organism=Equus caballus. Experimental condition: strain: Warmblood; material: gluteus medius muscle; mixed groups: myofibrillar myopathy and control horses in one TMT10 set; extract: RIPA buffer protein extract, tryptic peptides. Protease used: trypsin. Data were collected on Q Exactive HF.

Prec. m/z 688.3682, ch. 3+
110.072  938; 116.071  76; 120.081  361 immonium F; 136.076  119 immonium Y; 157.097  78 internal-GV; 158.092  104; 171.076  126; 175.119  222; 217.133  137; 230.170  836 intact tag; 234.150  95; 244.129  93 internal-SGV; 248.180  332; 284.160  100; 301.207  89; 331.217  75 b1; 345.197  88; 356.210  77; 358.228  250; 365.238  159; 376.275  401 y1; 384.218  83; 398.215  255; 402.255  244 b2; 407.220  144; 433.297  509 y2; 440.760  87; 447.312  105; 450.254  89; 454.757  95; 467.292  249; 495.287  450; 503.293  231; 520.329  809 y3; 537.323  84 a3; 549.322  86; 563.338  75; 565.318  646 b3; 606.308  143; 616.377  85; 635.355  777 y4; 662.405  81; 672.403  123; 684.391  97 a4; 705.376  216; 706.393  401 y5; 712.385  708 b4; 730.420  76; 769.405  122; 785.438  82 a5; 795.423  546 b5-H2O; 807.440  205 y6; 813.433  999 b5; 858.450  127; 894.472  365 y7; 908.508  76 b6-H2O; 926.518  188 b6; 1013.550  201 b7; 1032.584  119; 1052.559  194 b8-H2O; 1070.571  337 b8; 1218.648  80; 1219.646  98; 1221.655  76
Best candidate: [TMT6plex]-TAYFTISGVSTADSGK[TMT6plex]
Match probability: 0.99
Other candidates: n/a
Elemental formula: C86[13C]8H149N19[15N]2O30; Monoisotopic mass: 2062.0988 Da; Bond coverage: 15 of 15; From protein: Myomesin-1 (MYOM1, A0A9L0SLX0); Taxon: Equus caballus; Observed mass: 2062.083 Da